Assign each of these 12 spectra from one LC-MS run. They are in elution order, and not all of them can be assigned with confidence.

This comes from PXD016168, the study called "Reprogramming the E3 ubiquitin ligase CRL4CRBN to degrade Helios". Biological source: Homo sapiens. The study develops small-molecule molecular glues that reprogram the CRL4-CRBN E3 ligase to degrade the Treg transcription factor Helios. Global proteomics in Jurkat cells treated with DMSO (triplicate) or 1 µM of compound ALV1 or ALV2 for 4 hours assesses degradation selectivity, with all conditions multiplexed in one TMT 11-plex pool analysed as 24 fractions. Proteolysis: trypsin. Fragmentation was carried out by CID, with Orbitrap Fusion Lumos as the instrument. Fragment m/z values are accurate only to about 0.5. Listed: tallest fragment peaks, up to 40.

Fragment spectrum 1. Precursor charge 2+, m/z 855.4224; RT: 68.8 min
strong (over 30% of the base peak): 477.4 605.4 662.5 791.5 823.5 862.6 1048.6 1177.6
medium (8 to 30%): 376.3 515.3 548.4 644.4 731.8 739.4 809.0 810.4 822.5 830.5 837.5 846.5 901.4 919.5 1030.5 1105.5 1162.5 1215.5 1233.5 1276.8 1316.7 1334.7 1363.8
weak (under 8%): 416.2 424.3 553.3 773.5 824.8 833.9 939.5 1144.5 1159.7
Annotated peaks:
  376.3 y1
  477.4 y2
  548.4 y3
  605.4 y4
  662.5 y5
  791.5 y6
  862.6 y7
  1048.6 y8
  1177.6 y9
  1276.8 y10
  1363.8 y11
  731.8 y12^2
  919.5 b8
  1105.5 b10
  1162.5 b11
  1233.5 b12
  1334.7 b13
  773.5 y6-H2O
  1159.7 y9-H2O
  416.2 b4-H2O
  515.3 b5-H2O
  830.5 b7-H2O
  901.4 b8-H2O
  1030.5 b9-H2O
  1144.5 b11-H2O
  1215.5 b12-H2O
  1316.7 b13-H2O
  644.4 y5-H2O or b6-H2O
  846.5 precursor-H2O^2
Best hit: SC[Carbamidomethyl]VSVEWAEGGATK[TMT6plex]
Probability: 0.99
Other candidates: none
Chemical formula: C70[13C]4H117N18[15N]O25S
Calculated monoisotopic mass: 1708.8293 Da
Precursor neutral mass: 1708.830 Da

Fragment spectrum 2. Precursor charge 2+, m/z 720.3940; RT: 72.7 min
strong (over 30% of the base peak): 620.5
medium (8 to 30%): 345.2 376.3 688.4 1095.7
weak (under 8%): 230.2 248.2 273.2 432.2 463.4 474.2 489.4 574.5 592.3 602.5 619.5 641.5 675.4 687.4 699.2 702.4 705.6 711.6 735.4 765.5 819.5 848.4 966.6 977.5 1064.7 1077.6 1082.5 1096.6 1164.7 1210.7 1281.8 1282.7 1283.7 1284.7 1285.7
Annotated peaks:
  376.3 y1
  463.4 y2
  592.3 y3
  705.6 y4
  966.6 y6
  1095.7 y7
  345.2 b1
  474.2 b2
  735.4 b4
  848.4 b5
  977.5 b6
  687.4 y4-H2O
  688.4 y4-NH3
  1077.6 y7-H2O
  711.6 precursor-H2O^2
  1096.6 y7 13C
Best hit: [TMT6plex]-N[Deamidated]EFNLESK[TMT6plex]
Probability: 0.99
Other candidates: none
Chemical formula: C58[13C]8H104N12[15N]2O21
Calculated monoisotopic mass: 1438.7710 Da
Precursor neutral mass: 1438.773 Da

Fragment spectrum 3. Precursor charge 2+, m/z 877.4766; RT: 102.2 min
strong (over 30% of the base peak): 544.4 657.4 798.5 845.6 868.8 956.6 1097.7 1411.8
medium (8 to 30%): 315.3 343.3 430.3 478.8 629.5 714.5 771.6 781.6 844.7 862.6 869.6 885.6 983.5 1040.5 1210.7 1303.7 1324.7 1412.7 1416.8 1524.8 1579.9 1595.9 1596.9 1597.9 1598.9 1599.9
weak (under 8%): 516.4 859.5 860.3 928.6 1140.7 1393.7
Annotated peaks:
  798.5 y6
  983.5 y8
  1040.5 y9
  1097.7 y10
  1210.7 y11
  1324.7 y12
  1411.8 y13
  343.3 b1
  430.3 b2
  544.4 b3
  657.4 b4
  714.5 b5
  771.6 b6
  885.6 b7
  956.6 b8
  1140.7 b10
  1303.7 b11
  1416.8 b12
  1579.9 b13
  1393.7 y13-H2O
  315.3 a1
  516.4 a3
  629.5 a4
  928.6 a8
  868.8 precursor-H2O^2
  1412.7 y13 13C
Best hit: [TMT6plex]-ISNIGGNAPSYIYR
Probability: 0.99
Other candidates: none
Chemical formula: C76[13C]4H125N20[15N]O23
Calculated monoisotopic mass: 1752.9362 Da
Precursor neutral mass: 1752.939 Da

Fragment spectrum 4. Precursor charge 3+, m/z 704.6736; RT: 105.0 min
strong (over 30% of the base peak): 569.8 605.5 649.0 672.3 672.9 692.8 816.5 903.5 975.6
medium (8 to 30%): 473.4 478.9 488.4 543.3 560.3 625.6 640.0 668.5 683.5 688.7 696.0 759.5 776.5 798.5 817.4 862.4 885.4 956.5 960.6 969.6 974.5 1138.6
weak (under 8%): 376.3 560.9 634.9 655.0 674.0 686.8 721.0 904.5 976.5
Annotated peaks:
  543.3 y5
  672.3 y6
  759.5 y7
  816.5 y8
  903.5 y9
  974.5 y10
  862.4 b6
  975.6 b7
  1138.6 b8
  605.5 b9^2
  649.0 b10^2
  721.0 b12^2
  969.6 b17^2
  798.5 y8-H2O
  885.4 y9-H2O
  956.5 y10-H2O
  478.9 y10-H2O^2
  640.0 b10-H2O^2
  668.5 b11-H2O^2
  960.6 b17-H2O^2
  776.5 y15^2 or b13-H2O^2
  817.4 y8 13C
  904.5 y9 13C
  976.5 b7 13C
Best hit: [TMT6plex]-FSPDGELYASGSED[Dehydrated]GTLR
Probability: 0.45
Other candidates: [TMT6plex]-FSPDGELYASGSEDGT[Dehydrated]LR (prob. 0.30); [TMT6plex]-FSPDGELYASGSE[Dehydrated]DGTLR (prob. 0.10); anything else (prob. 0.15)
Precursor neutral mass: 2110.999 Da

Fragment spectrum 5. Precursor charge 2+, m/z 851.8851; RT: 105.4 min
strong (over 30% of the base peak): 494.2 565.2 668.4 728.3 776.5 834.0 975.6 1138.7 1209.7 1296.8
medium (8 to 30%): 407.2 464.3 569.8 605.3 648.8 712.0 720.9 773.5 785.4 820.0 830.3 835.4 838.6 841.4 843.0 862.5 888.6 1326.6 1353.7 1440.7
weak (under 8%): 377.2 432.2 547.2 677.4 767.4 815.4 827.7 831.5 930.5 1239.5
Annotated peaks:
  407.2 y4
  494.2 y5
  565.2 y6
  728.3 y7
  841.4 y8
  1239.5 y12
  1326.6 y13
  377.2 b1
  464.3 b2
  862.5 b6
  975.6 b7
  1138.7 b8
  1209.7 b9
  1296.8 b10
  1353.7 b11
  1440.7 b12
  547.2 y6-H2O
  843.0 precursor-H2O^2
Best hit: [TMT6plex]-FSPDGELYASGSED
Probability: 0.99
Other candidates: none
Chemical formula: C71[13C]4H108N15[15N]O29
Calculated monoisotopic mass: 1701.7573 Da
Precursor neutral mass: 1701.756 Da

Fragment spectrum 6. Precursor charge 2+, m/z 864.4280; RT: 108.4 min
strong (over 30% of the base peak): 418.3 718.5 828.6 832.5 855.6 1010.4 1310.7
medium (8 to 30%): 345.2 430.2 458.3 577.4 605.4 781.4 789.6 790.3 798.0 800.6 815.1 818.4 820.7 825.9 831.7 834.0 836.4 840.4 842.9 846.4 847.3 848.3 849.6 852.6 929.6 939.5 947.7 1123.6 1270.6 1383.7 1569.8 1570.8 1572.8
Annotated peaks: none made
Best hit: not identified
Precursor neutral mass: 1726.841 Da

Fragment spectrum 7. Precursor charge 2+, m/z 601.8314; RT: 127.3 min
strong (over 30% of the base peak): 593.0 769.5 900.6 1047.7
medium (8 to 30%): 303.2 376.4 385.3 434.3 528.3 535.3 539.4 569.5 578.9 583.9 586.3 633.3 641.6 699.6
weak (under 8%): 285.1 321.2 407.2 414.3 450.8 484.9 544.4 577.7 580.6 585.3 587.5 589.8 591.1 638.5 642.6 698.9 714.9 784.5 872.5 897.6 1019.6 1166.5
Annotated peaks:
  303.2 y2
  434.3 y3
  414.3 b2
  528.3 b3
  641.6 b4
  769.5 b5
  900.6 b6
  1047.7 b7
  285.1 y2-H2O
  544.4 y4-H2O
  872.5 a6
  1019.6 a7
  593.0 precursor-H2O^2
Best hit: [TMT6plex]-AINLQMFH
Probability: 0.99
Other candidates: none
Chemical formula: C52[13C]4H88N13[15N]O13S
Calculated monoisotopic mass: 1201.6481 Da
Precursor neutral mass: 1201.648 Da

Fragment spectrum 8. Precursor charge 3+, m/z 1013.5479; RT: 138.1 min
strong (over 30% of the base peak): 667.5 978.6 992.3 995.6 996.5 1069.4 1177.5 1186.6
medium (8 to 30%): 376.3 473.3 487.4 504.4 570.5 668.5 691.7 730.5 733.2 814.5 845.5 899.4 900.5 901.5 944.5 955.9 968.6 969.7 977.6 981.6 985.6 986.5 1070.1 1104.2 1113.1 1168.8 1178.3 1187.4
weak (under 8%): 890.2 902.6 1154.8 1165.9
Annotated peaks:
  376.3 y1
  473.3 y2
  570.5 y3
  667.5 y4
  814.5 y5
  901.5 y6
  691.7 b11^2
  955.9 b16^2
  1069.4 b18^2
  1113.1 b19^2
  1186.6 b20^2
  733.2 b12-H2O^2
  890.2 b15-H2O^2
  899.4 b15^2 or y23^3
  668.5 y4 13C
  902.6 y6 13C
Best hit: [TMT6plex]-LVAC[Carbamidomethyl]AQSGHEVTLSNLNLSM[Oxidation]PPPK[TMT6plex] selected as M+1
Probability: 0.60
Other candidates: [TMT6plex]-LVAC[Carbamidomethyl]AQSGHEVTLSN[Deamidated]LNLSM[Oxidation]PPPK[TMT6plex] (prob. 0.20); [TMT6plex]-LVAC[Carbamidomethyl]AQ[Deamidated]SGHEVTLSNLNLSM[Oxidation]PPPK[TMT6plex] (prob. 0.10)
Precursor neutral mass: 3037.622 Da (M+1 peak)

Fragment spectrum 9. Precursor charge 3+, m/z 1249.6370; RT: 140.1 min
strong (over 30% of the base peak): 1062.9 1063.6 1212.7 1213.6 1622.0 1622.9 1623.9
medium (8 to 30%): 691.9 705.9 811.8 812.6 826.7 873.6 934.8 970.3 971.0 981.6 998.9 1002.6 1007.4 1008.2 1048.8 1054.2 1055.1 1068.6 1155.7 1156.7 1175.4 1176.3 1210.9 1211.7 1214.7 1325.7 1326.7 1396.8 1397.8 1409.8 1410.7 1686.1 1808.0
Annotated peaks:
  981.6 y7
  1068.6 y8
  1155.7 y9
  1212.7 y10
  1325.7 y11
  1396.8 y12
  1622.0 y14
  873.6 b6
  1002.6 b7
  1410.7 b11
  705.9 b11^2
  998.9 b17^2
  1062.9 b18^2
  1686.1 b31^2
  1054.2 b18-H2O^2
  1213.6 y10 13C
  1326.7 y11 13C
  1622.9 y14 13C
Best hit: [TMT6plex]-VMSNLVEHN[Deamidated]GVLESEAGQPQALGSSGTC[Carbamidomethyl]SSLK[TMT6plex] selected as M+1
Probability: 0.85
Other candidates: anything else (prob. 0.15)
Chemical formula: C151[13C]8H263N41[15N]2O56S2
Calculated monoisotopic mass: 3744.8704 Da
Precursor neutral mass: 3745.889 Da (M+1 peak)

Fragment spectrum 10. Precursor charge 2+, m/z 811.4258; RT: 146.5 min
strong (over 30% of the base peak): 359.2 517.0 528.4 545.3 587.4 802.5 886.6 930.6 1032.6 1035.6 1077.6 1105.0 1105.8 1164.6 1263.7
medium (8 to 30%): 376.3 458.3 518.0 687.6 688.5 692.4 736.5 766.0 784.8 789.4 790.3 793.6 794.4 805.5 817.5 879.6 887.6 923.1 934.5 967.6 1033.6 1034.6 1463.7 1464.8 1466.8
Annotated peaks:
  545.3 y4
  692.4 y5
  805.5 y6
  934.5 y7
  1035.6 y8
  1164.6 y9
  1263.7 y10
  359.2 b1
  458.3 b2
  587.4 b3
  688.5 b4
  817.5 b5
  930.6 b6
  1077.6 b7
  802.5 precursor-H2O^2
Best hit: [TMT6plex]-Q[Deamidated]VETELFPC[Carbamidomethyl]LR
Probability: 0.99
Other candidates: none
Chemical formula: C69[13C]4H117N16[15N]O22S
Calculated monoisotopic mass: 1620.8384 Da
Precursor neutral mass: 1620.837 Da

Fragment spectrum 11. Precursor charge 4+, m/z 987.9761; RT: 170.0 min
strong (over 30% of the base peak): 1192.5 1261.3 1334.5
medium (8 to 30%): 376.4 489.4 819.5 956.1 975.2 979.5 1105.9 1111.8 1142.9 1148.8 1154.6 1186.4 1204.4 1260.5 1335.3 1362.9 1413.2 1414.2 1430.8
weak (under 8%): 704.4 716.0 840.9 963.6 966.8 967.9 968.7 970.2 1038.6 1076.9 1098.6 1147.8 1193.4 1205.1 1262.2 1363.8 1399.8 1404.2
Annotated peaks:
  376.4 y1
  489.4 y2
  704.4 y4
  819.5 y5
  966.8 y6
  1147.8 b19^2
  1204.4 b20^2
  1260.5 b21^2
  1334.5 b22^2
  1362.9 b23^2
  1413.2 b24^2
  1404.2 b24-H2O^2
Best hit: [TMT6plex]-VTDETSGC[Carbamidomethyl]SLTC[Carbamidomethyl]AQ[Deamidated]FHPDGLIFGTGTM[Oxidation]DSQIK[TMT6plex]
Probability: 0.30
Other candidates: [TMT6plex]-VTDETSGC[Carbamidomethyl]SLTC[Carbamidomethyl]AQFHPDGLIFGTGTM[Oxidation]DSQIK[TMT6plex] selected as M+1 (prob. 0.25); anything else (prob. 0.45)
Precursor neutral mass: 3947.875 Da

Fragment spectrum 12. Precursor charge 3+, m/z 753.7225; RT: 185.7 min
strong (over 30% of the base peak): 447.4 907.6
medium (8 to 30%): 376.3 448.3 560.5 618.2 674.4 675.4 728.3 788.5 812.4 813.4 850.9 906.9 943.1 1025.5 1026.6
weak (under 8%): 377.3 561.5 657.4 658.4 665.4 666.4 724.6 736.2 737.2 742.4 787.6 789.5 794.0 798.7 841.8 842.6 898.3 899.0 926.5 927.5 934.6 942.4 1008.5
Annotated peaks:
  376.3 y1
  447.4 y2
  560.5 y3
  674.4 y4
  787.6 y5
  618.2 y10^2
  724.6 y12^2
  665.4 b5
  812.4 b6
  926.5 b7
  1025.5 b8
  906.9 b16^2
  942.4 b17^2
  657.4 y4-NH3
  1008.5 b8-NH3
  377.3 y1 13C
  448.3 y2 13C
  561.5 y3 13C
  666.4 b5 13C
Best hit: IC[Carbamidomethyl]DYLFNVSDSSALNLAK[TMT6plex]
Probability: 0.99
Other candidates: none
Chemical formula: C97[13C]4H160N23[15N]O32S
Calculated monoisotopic mass: 2258.1456 Da
Precursor neutral mass: 2258.146 Da